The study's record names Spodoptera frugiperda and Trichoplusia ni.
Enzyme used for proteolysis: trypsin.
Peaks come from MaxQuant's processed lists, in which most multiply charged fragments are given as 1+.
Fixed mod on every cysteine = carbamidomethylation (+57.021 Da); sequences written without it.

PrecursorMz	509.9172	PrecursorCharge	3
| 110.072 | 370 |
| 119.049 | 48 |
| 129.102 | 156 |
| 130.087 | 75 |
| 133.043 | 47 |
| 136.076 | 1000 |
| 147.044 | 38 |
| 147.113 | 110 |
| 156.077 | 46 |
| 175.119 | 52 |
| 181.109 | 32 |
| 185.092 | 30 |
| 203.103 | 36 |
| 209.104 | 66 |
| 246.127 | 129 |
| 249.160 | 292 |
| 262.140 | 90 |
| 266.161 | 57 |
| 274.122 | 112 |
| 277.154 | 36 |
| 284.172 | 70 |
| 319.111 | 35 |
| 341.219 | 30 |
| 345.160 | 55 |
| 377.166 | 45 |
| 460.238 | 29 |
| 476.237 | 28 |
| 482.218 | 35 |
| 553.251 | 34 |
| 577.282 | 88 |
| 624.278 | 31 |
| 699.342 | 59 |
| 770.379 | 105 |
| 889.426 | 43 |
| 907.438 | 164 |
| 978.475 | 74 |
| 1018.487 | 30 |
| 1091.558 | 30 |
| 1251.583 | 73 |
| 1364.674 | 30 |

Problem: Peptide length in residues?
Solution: 13 amino acid residues.

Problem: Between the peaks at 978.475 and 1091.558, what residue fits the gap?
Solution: Delta = 113.083; match: leucine or isoleucine (L/I) (residue mass 113.084).

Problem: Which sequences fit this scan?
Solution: YLCLAHAADQTHK
Assignment confidence: almost certain

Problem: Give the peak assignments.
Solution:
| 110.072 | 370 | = imm. H
| 119.049 | 48 | = ?
| 129.102 | 156 | = y1-H2O
| 130.087 | 75 | = y1-NH3
| 133.043 | 47 | = imm. C(cam)
| 136.076 | 1000 | = imm. Y
| 147.044 | 38 | = ?
| 147.113 | 110 | = y1
| 156.077 | 46 | = ?
| 175.119 | 52 | = ?
| 181.109 | 32 | = int(AH-CO)
| 185.092 | 30 | = ?
| 203.103 | 36 | = ?
| 209.104 | 66 | = int(AH)
| 246.127 | 129 | = int(LC-CO)
| 249.160 | 292 | = a2
| 262.140 | 90 | = ?
| 266.161 | 57 | = y2-H2O
| 274.122 | 112 | = int(LC)
| 277.154 | 36 | = b2
| 284.172 | 70 | = y2
| 319.111 | 35 | = ?
| 341.219 | 30 | = ?
| 345.160 | 55 | = int(CLA)
| 377.166 | 45 | = ?
| 460.238 | 29 | = ?
| 476.237 | 28 | = ?
| 482.218 | 35 | = int(CLAH)
| 553.251 | 34 | = ?
| 577.282 | 88 | = ?
| 624.278 | 31 | = ?
| 699.342 | 59 | = y6
| 770.379 | 105 | = y7
| 889.426 | 43 | = y8-H2O
| 907.438 | 164 | = y8
| 978.475 | 74 | = y9
| 1018.487 | 30 | = ?
| 1091.558 | 30 | = y10
| 1251.583 | 73 | = y11
| 1364.674 | 30 | = y12

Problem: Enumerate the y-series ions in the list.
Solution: y1, y2, y6, y7, y8, y9, y10, y11 and y12.